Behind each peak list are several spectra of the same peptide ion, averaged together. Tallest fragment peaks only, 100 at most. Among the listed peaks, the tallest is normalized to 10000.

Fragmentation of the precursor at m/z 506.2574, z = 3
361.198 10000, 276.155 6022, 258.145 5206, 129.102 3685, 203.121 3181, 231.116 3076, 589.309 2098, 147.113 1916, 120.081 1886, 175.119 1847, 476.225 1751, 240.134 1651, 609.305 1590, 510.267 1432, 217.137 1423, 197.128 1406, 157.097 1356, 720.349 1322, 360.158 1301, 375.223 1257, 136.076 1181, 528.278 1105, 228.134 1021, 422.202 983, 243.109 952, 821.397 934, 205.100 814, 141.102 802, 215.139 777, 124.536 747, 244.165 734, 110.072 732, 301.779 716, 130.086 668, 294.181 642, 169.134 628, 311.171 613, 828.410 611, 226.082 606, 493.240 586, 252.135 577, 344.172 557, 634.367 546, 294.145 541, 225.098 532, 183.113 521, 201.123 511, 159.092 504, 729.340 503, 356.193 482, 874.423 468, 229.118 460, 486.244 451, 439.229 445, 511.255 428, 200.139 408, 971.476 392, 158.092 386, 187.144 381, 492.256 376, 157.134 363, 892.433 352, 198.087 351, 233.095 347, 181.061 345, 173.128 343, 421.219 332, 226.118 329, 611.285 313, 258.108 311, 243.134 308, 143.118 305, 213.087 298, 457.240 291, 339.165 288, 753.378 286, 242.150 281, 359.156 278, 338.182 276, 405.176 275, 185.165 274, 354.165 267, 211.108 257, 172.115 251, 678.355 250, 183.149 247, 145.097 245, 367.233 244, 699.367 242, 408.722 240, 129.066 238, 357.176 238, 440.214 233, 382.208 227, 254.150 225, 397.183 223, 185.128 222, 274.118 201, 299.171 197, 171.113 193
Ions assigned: 361.20 is y2; 589.31 is y4; 175.12 is y1; 476.23 is y3; 240.13 is internal APA; 510.27 is b5-H2O; 720.35 is y5; 360.16 is internal MID; 528.28 is b5; 243.11 is b2; 821.40 is y6; 226.08 is b2-NH3; 344.17 is y2-NH3; 225.10 is b2-H2O; 159.09 is immonium W; 356.19 is b3; 874.42 is y7-H2O; 486.24 is y8-H2O 2+; 439.23 is b4-H2O; 511.26 is b5-NH3; 971.48 is y8-H2O; 158.09 is y1-NH3; 892.43 is y7; 457.24 is b4; 339.17 is b3-NH3; 338.18 is b3-H2O; 678.36 is b7-H2O; 440.21 is b4-NH3
Match: QNLTAPATMIDWR 0.99
Modified residues: none; Elemental formula: C66H105N19O20S; Monoisotopic mass: 1515.7504 Da; Share of listed intensity explained: 35%; Protein match: Xaa-Pro aminopeptidase (pepP, P15034); Protein's organism: Escherichia coli

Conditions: Taxonomy: Escherichia coli. Precursors were fragmented using HCD.